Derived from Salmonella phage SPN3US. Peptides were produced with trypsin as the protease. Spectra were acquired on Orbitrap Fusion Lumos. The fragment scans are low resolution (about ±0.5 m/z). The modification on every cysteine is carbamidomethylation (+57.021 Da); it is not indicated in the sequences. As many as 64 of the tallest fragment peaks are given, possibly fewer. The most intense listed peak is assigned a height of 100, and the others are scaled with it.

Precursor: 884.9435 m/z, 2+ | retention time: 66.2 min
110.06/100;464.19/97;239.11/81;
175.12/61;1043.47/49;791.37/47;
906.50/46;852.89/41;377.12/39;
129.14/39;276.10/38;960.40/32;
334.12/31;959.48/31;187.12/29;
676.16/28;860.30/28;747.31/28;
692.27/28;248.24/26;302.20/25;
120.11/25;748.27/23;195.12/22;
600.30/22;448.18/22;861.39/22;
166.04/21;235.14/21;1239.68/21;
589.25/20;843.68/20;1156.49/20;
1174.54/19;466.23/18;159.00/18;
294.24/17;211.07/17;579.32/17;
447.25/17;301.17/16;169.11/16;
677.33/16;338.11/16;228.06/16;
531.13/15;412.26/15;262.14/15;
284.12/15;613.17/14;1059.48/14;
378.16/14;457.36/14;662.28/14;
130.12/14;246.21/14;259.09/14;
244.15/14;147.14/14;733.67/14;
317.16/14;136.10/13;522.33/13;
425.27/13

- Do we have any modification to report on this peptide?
  Yes, report oxidation on M5.

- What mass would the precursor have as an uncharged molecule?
  Result 1767.872 Da; calc: (m/z − 1.00728) × 2.

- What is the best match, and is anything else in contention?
  HTVQM(ox)LHDVLDAFAR (very high, 99%)

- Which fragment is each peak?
  175.12	y1
246.21	y2
464.19	y4
579.32	y5
692.27	y6
791.37	y7
906.50	y8
1043.47	y9
522.33	y9²⁺
1156.49	y10
239.11	b2
338.11	b3
466.23	b4
613.17	b5
228.06	y2-H2O
448.18	b4-H2O
960.40	b8-H2O
1059.48	b9-H2O
211.07	a2
120.11	imm(F)

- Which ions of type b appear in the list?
  b2, b3, b4 and b5.

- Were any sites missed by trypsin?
  Zero missed sites.

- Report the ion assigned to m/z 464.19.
  The signal at m/z 464.19 corresponds to y4, namely the last 4 residues (AFAR), charge 1+.

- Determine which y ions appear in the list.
  y1, y2, y4, y5, y6, y7, y8, y9 and y10.